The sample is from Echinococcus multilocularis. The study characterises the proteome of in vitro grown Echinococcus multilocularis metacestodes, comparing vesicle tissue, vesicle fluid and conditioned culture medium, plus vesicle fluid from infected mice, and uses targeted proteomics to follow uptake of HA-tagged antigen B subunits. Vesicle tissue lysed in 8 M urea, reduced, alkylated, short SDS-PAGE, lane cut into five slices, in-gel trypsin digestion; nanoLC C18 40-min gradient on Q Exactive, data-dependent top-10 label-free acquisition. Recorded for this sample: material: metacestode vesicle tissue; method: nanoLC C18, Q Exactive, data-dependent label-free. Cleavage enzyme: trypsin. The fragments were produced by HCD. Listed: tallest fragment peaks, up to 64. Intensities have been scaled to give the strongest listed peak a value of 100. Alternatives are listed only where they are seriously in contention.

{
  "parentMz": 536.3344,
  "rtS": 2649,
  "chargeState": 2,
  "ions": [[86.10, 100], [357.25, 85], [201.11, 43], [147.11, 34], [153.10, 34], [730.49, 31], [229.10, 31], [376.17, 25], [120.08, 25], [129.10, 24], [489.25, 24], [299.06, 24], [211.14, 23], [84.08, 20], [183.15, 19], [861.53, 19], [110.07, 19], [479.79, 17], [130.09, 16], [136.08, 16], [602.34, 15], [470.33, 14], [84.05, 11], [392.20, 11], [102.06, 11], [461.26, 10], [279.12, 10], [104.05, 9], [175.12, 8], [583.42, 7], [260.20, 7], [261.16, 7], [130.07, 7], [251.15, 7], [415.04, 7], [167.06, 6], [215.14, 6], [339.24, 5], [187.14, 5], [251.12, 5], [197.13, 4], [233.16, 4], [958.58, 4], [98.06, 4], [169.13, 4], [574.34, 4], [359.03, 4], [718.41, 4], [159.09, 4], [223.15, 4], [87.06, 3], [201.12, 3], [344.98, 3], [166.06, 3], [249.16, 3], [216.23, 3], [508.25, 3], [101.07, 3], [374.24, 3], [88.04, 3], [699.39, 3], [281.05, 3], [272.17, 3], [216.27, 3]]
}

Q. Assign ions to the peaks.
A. 86.10 immonium L/I; 357.25 y3; 201.11 PM-CO internal; 147.11 y1; 730.49 y6; 229.10 PM internal; 376.17 PMF internal; 120.08 immonium F; 129.10 y1-H2O; 489.25 b4; 211.14 b2; 84.08 immonium K-NH3; 183.15 a2; 861.53 y7; 479.79 y8(2+); 130.09 y1-NH3; 602.34 b5; 470.33 y4; 392.20 MFI internal; 461.26 a4; 279.12 MF internal; 104.05 immonium M; 583.42 y5; 260.20 y2; 261.16 FI internal; 339.24 y3-H2O; 251.12 MF-CO internal; 233.16 FI-CO internal; 958.58 y8; 574.34 a5; 374.24 FII internal; 699.39 PMFIIP internal

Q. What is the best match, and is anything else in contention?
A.
* IPMFIIPLK, probability 99%